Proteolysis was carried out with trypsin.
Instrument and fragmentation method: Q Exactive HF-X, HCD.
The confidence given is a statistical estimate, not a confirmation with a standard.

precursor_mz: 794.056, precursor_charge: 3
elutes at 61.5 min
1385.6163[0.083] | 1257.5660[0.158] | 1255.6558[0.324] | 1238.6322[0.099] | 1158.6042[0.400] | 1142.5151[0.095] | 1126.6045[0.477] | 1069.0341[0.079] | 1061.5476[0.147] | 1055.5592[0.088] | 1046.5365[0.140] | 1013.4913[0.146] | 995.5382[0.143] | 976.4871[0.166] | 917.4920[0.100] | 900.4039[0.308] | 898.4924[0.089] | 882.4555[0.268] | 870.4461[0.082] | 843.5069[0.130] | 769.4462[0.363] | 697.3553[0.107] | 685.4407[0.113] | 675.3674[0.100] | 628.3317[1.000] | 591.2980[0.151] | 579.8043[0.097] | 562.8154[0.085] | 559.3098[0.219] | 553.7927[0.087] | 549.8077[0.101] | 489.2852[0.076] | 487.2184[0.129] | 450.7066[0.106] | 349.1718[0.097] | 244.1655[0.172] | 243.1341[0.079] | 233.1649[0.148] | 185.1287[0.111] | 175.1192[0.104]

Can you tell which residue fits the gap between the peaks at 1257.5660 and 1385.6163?
The separation is 128.0503, consistent with glutamine (Q) at residue mass 128.0586.

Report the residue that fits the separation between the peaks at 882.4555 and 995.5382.
The spacing of 113.0827 matches leucine or isoleucine (L/I), whose residue mass is 113.0841.

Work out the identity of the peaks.
mz,ion
900.4039,b7
882.4555,y7
1257.5660,b10
591.2980,y5
1013.4913,b8
995.5382,y8
450.7066,b7(2+)
1238.6322,y10
349.1718,y3
553.7927,y9-NH3(2+)
1385.6163,b11
243.1341,b2

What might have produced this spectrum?
- LEEREQDIEDQLYKLESDK (confidence 99%)
Likely interfering peptide: FLEHKGPVFAPPYEPLPESVK (3+), giving y5 559.3098, y7 769.4462, y8 898.4924, y9 1061.5476, b10 1126.6045, y10 1158.6042, y11 1255.6558